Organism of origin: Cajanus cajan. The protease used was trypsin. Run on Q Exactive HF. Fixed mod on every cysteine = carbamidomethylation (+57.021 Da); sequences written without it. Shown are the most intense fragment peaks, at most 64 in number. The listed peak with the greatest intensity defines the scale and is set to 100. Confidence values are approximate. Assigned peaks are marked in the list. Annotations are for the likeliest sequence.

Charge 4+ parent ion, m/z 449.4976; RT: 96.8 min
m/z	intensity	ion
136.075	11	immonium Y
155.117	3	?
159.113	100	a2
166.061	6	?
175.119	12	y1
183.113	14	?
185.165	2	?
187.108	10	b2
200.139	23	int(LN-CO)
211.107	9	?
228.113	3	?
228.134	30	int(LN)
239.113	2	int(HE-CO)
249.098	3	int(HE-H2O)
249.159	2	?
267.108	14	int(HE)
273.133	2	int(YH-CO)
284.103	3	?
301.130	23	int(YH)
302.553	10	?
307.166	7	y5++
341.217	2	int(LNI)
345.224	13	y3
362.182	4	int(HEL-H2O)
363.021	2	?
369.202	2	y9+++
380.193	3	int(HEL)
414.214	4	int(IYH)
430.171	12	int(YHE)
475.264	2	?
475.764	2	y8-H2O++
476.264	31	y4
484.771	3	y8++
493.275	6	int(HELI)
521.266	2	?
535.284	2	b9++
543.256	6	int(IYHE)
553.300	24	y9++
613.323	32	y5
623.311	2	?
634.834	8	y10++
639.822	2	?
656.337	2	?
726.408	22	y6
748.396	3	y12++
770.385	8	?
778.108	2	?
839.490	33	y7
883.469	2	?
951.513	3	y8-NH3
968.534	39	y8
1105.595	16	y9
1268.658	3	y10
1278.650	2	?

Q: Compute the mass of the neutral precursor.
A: That works out to 1793.961 Da: (m/z − 1.00728) × 4.

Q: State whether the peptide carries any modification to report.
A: None.

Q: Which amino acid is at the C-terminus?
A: Arginine, i.e. R.

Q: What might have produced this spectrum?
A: SVLNIYHELIHMGLR - 0.99

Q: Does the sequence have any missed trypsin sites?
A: No missed cleavages.